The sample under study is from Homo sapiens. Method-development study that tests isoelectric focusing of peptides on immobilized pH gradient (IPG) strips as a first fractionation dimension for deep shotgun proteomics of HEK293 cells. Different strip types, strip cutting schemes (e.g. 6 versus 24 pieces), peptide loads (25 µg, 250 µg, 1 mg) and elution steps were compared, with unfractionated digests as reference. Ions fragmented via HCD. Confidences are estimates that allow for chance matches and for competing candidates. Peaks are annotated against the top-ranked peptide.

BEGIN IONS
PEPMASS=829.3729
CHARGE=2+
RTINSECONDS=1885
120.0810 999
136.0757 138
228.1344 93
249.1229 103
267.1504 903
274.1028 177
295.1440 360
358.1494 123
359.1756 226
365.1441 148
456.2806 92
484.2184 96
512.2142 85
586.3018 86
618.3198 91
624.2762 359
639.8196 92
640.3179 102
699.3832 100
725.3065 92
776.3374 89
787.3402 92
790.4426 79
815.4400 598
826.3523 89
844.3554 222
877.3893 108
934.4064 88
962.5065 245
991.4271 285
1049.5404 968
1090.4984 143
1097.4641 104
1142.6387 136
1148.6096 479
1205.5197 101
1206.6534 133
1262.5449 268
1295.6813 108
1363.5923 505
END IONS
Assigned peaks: {"624.28": "y5", "787.34": "y6 +Y", "844.36": "y7 +G", "991.43": "y8 +F", "1090.50": "y9 +V", "1205.52": "y10 +D", "1262.54": "y11 +G", "1363.59": "y12 +T", "295.14": "b2 +FF", "249.12": "y2-H2O", "826.35": "y7-H2O", "267.15": "a2", "274.10": "int TGD", "358.15": "int GYH", "120.08": "Imm-F", "136.08": "Imm-Y"}
Assignment: FFTGDVFGYHGYTF
Probability correct: 99%
Competing matches: n/a
Modified residues: none | Chemical formula: C83H100N16O21 | Intensity explained: 52% | Source protein: SUMO-activating enzyme subunit 1 (SAE1, Q9UBE0) | Residues: 153-166 | Species: Homo sapiens | Precursor neutral mass: 1656.731 Da | Residues the ladder does not order: H10-F14